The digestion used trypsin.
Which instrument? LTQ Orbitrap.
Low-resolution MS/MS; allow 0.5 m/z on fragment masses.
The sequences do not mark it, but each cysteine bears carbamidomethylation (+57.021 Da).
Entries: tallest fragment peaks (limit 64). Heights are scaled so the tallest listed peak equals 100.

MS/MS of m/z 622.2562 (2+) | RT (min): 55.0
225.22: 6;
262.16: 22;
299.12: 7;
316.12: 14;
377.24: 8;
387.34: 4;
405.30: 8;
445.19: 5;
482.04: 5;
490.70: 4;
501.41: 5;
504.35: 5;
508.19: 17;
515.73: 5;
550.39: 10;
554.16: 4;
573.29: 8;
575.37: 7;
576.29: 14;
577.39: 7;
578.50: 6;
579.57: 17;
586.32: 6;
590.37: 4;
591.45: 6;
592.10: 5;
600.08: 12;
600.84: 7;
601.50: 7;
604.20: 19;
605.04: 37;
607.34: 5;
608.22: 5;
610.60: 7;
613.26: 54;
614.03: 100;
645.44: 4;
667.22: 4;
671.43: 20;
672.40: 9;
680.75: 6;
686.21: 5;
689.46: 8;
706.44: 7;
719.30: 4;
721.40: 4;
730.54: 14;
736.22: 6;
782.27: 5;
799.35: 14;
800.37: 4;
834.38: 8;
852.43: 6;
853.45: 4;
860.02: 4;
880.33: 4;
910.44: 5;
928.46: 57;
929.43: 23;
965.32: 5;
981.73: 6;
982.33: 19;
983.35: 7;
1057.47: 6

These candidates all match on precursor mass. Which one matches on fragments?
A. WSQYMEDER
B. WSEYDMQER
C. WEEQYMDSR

Choose C, WEEQYMDSR. The counts of b and y ions that match are 1 for A, 2 for B and 12 for C.

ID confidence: firm, 99%
Peak annotations:
- 262.16: y2
- 316.12: b2
- 377.24: y3
- 445.19: b3
- 508.19: y4
- 573.29: b4
- 613.26: p-H2O^2
- 671.43: y5
- 672.40: y5 isotope
- 719.30: b5-NH3
- 736.22: b5
- 799.35: y6
- 800.37: y6 isotope
- 910.44: y7-H2O
- 928.46: y7
- 929.43: y7 isotope
- 965.32: b7-NH3
- 982.33: b7
- 983.35: b7 isotope
- 1057.47: y8